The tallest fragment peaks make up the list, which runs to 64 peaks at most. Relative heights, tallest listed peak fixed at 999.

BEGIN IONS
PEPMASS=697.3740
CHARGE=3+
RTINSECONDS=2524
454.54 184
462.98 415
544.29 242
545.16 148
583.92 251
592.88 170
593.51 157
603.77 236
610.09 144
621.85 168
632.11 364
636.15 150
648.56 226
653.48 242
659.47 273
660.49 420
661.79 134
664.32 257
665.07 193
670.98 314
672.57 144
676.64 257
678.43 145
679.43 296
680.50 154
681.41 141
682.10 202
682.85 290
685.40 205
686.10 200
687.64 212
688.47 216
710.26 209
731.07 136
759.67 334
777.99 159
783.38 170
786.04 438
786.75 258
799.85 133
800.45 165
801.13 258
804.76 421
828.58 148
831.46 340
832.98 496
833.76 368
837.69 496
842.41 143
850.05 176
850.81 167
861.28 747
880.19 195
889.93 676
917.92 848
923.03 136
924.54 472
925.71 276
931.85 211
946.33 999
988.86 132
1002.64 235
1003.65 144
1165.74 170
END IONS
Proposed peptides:
* AKIIFVVGGPGSGK(cam)GTQC(cam)EK [uncertain, 40%]
* AKIIFVVGGPGSGKGTQC(cam)E(cam)K [outside chance, 10%]
* AK(cam)IIFVVGGPGSGKGTQC(cam)EK [outside chance, 10%]
* (cam)-AKIIFVVGGPGSGKGTQC(cam)EK [outside chance, 5%]
* something else [outside chance, 35%]
Neutral mass: 2089.100 Da
Fragment matches under the best match: 632.11 y12^2; 660.49 y13^2; 672.57 b6; 759.67 y15^2; 828.58 b8; 832.98 y16^2; 889.93 y17^2; 946.33 y18^2

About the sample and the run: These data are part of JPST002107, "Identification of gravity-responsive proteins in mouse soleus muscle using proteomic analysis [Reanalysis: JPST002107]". In terms of species, the sample is from Mus musculus. Conditions of this sample: strain: C57BL/6J; material: soleus muscle; treatment: hypergravity. Peptides were generated by digestion with trypsin. For these measurements the instrument was LTQ Orbitrap Elite. MS2 resolution: low (0.5 m/z tolerance).